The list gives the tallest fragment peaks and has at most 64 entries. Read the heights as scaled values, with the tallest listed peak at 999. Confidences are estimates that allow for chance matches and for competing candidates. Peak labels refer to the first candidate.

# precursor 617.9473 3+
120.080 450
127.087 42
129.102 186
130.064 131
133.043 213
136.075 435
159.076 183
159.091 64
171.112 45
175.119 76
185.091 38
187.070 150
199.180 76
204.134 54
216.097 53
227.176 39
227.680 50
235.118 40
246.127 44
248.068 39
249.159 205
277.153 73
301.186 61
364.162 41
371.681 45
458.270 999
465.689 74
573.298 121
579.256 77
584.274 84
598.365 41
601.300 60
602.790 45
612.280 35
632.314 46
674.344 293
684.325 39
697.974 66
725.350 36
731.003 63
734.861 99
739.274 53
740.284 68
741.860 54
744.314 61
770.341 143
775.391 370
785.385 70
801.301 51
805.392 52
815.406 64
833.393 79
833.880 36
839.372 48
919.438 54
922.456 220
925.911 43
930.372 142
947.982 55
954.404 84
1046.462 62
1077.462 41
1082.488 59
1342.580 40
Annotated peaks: imm F (120.080); imm C(cam) (133.043); a2 (159.076); imm W (159.091); y1 (175.119); internal PS (185.091); b2 (187.070); y4 (458.270); b8 2+ (465.689); y5 (573.298); b6 (584.274); prec-NH3 3+ (612.280); y6 (674.344); b7 (770.341); y7 (775.391); y14 2+ (833.393); b15 2+ (839.372); y8 (922.456); b8 (930.372); y9 (1082.488)
Top candidate: DADKGPWC(cam)FTTDPSVR - 99%
Elemental formula: C80H118N22O27S | Theoretical neutral mass: 1850.8257 Da | Share of listed intensity explained: 55% | Cleavages seen: 9 of 15 | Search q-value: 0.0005 | Protein match: Plasminogen (PLG, P00747) | Position in protein: 430-445

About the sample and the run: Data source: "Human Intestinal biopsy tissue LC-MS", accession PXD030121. The sample material stems from Homo sapiens. Recorded for this sample: material: colon biopsy tissue; clinical group: severe ulcerative colitis; treatment: none (no infliximab history). The peptides come from proteins digested with trypsin. MS/MS on Orbitrap Exploris 480, fragmentation by HCD.